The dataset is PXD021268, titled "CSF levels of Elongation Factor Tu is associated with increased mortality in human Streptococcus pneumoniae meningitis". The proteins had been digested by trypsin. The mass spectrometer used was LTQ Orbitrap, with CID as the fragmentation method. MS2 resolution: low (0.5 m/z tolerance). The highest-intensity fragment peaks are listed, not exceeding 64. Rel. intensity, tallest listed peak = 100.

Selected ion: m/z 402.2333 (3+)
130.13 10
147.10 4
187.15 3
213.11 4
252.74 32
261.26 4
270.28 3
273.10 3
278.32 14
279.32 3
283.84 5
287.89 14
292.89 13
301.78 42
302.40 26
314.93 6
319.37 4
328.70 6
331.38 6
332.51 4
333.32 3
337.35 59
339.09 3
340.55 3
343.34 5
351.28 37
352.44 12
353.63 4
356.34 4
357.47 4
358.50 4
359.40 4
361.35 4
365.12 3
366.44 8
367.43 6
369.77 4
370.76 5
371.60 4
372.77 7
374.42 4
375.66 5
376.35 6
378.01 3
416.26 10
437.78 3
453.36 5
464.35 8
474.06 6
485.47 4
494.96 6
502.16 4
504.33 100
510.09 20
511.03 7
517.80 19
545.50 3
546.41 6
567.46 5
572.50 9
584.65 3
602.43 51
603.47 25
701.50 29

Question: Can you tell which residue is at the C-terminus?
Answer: Residue: lysine (K).

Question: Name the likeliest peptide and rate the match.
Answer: IYNLVPVKMK
Reliability: high

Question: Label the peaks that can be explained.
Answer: {"504.33": "b4", "602.43": "y5", "301.78": "y5++", "252.74": "b4++", "701.50": "y6", "302.40": "b5++", "278.32": "y2", "130.13": "y1-NH3", "546.41": "y9++", "147.10": "y1"}